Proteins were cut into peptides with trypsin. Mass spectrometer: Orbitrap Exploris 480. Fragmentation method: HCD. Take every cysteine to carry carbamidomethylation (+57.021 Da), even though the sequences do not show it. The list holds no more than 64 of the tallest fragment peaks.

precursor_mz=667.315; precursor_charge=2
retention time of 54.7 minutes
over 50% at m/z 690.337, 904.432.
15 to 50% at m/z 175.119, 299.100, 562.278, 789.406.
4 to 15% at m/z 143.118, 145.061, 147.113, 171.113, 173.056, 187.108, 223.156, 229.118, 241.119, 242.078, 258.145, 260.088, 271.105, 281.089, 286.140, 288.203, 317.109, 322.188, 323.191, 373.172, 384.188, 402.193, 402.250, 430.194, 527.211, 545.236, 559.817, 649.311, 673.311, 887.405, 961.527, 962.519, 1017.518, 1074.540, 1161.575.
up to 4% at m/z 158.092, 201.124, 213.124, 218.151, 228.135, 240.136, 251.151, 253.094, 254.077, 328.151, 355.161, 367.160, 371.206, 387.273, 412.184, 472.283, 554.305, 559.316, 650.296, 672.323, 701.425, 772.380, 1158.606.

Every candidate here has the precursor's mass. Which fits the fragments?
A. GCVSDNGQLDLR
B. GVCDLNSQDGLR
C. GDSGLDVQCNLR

GDSGLDVQCNLR, listed as C.

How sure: 0.99
Fragment ions: 143.12 = int. GL-CO, 145.06 = a2, 158.09 = y1-NH3, 171.11 = int. GL, 173.06 = b2, 175.12 = y1, 201.12 = int. LD-CO, 228.14 = int. VQ, 229.12 = int. LD, 240.14 = int. SGL-H2O, 242.08 = b3-H2O, 258.15 = int. SGL, 260.09 = b3, 286.14 = int. GLD, 288.20 = y2, 299.10 = b4-H2O, 317.11 = b4, 373.17 = int. DSGL, 402.25 = y3, 412.18 = b5-H2O, 430.19 = b5, 527.21 = b6-H2O, 562.28 = y4, 673.31 = y5-NH3, 690.34 = y5, 772.38 = y6-NH3, 789.41 = y6, 887.41 = y7-NH3, 904.43 = y7, 1017.52 = y8, 1074.54 = y9, 1161.58 = y10